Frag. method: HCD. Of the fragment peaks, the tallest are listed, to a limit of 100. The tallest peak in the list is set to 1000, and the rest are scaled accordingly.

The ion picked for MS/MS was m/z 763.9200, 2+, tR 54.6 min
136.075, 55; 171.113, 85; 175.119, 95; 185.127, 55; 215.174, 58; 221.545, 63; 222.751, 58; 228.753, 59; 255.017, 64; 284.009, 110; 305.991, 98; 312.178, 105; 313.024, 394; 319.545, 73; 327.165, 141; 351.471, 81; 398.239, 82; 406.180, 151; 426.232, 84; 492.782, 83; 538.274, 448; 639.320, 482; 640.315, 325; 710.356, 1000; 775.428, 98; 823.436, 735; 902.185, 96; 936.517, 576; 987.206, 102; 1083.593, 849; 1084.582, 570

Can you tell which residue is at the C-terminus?
Arginine [R].

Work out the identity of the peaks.
175.119: y1 +R | 312.178: y2 +H | 538.274: y4 +PE | 639.320: y5 +T | 710.356: y6 +A | 823.436: y7 +I | 936.517: y8 +L | 1083.593: y9 +F | 171.113: b2 +GL | 327.165: b4-H2O | 426.232: b5-H2O | 185.127: internal IA

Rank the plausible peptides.
GLSSVFLIATPEHR [99%]

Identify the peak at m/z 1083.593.
The ion at m/z 1083.593 is y9, corresponding to the last 9 residues (FLIATPEHR), charge 1+.

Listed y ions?
y1, y2, y4, y5, y6, y7, y8 and y9.

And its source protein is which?
Organic cation/carnitine transporter 2 (SLC22A5, O76082), residues 36 to 49.

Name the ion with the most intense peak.
That's y6 at m/z 710.356, in other words the last 6 residues (ATPEHR), charge 1+.